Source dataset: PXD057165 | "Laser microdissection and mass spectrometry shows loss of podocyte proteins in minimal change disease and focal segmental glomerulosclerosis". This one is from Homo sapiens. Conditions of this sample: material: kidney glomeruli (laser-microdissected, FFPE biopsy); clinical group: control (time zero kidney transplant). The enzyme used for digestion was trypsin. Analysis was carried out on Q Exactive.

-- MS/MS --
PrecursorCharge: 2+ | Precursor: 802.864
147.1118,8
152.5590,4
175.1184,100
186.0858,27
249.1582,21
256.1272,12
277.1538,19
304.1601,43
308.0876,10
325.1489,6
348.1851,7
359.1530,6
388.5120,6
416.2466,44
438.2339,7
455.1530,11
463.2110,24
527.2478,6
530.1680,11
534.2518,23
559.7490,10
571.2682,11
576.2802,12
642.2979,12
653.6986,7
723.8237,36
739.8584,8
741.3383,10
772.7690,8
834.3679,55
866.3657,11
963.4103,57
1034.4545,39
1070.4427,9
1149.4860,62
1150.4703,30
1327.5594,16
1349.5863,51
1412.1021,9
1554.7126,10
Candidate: [Carbamidomethyl]-TPSLDAEGSNC[Carbamidomethyl]PATK
Certainty: likely
Could also be: none in contention
Assignments:
mz,ion
147.1118,y1
416.2466,y4
576.2802,y5
834.3679,y8
963.4103,y9
1034.4545,y10
1149.4860,y11
1349.5863,y13
723.8237,y14++
256.1272,b2
571.2682,b5
642.2979,b6
325.1489,b3-H2O
438.2339,b4-H2O